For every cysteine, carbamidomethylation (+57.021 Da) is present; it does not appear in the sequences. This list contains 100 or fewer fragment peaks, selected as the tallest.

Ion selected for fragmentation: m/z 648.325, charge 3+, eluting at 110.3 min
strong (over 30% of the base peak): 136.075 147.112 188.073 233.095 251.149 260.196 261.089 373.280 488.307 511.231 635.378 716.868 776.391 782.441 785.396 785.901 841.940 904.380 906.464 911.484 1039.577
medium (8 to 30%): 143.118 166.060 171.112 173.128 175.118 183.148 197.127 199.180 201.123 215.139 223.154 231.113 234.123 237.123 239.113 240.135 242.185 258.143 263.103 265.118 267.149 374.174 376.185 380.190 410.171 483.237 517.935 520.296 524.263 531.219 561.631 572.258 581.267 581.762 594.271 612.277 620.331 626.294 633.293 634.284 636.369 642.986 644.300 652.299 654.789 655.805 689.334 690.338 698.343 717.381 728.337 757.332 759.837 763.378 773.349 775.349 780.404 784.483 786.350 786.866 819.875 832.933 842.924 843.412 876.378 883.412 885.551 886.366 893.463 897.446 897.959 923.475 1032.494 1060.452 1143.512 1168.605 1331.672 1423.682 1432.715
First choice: MELHTYEKEFFDLLK (99%)
Modified residues: none | Elemental formula: C91H135N19O26S | Matched intensity: 72% | Cleavages seen: 14 of 14 | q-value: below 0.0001 | From protein: Metal-dependent carboxypeptidase (BATR1942_08895, A0ABN3ZD92) | Location: 1-15 | Organism: Bacillus atrophaeus | Neutral mass: 1941.953 Da
Annotated peaks: 147.112 is y1 | 260.196 is y2 | 373.280 is y3 | 488.307 is y4 | 635.378 is y5 | 782.441 is y6 | 911.484 is y7 | 1039.577 is y8 | 520.296 is y8++ | 1168.605 is y9 | 1331.672 is y10 | 1432.715 is y11 | 716.868 is y11++ | 785.396 is y12++ | 841.940 is y13++ | 561.631 is y13+++ | 906.464 is y14++ | 261.089 is b2 | 374.174 is b3 | 511.231 is b4 | 612.277 is b5 | 775.349 is b6 | 904.380 is b7 | 1032.494 is b8 | 581.267 is b9++ | 654.789 is b10++ | 728.337 is b11++ | 242.185 is y2-H2O | 893.463 is y7-H2O | 776.391 is y12-H2O++ | 832.933 is y13-H2O++ | 897.446 is y14-H2O++ | 897.959 is y14-NH3++ | 594.271 is b5-H2O | 757.332 is b6-H2O | 886.366 is b7-H2O | 1143.512 is b9-H2O | 572.258 is b9-H2O++ | 233.095 is a2 | 483.237 is a4 | 223.154 is int(LH-CO) | 237.123 is int(TY-CO) | 239.113 is int(HT) | 240.135 is int(EK-H2O) | 251.149 is int(LH) | 258.143 is int(EK) | 263.103 is int(FD) | 265.118 is int(TY) | 376.185 is int(FDL) | 380.190 is int(ELH) | 410.171 is int(FFD) | 531.219 is int(HTYE) | 136.075 is Y immonium | 785.901 is y12++ 13C

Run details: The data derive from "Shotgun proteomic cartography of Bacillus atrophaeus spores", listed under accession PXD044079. Organism: Bacillus atrophaeus ATCC 9372. Sample conditions: strain: ATCC 9372; material: spores; extract: SDS-PAGE single band, trypsin digest. The sample was digested using trypsin. The instrument was Q Exactive HF.